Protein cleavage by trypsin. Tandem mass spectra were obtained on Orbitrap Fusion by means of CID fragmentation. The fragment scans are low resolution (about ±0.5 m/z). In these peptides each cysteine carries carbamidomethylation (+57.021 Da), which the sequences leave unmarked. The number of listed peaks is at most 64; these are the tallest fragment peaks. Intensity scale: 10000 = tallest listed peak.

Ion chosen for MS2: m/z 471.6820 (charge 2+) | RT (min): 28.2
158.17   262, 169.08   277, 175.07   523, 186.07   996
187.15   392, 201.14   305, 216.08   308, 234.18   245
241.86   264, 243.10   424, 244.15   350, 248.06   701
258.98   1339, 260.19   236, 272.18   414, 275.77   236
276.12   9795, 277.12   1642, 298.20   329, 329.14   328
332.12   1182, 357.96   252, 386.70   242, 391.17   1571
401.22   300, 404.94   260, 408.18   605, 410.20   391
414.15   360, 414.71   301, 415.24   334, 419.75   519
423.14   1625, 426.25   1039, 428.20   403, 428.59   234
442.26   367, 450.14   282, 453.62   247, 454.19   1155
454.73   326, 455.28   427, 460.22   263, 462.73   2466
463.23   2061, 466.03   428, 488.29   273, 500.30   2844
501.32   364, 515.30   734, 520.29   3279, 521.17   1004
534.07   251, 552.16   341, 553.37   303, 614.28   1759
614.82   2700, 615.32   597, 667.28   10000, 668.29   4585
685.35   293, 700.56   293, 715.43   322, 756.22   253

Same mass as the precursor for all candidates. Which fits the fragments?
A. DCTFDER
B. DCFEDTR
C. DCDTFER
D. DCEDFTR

Selected: B, DCFEDTR. Matched b and y ions per candidate: 4 for A, 9 for B, 7 for C and 7 for D.

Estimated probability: 99%
Matched peaks:
175.07: y1
248.06: a2
276.12: y2
391.17: y3
423.14: b3
462.73: parent-H2O²⁺
520.29: y4
521.17: y4 13C
534.07: b4-H2O
552.16: b4
667.28: y5
668.29: y5 13C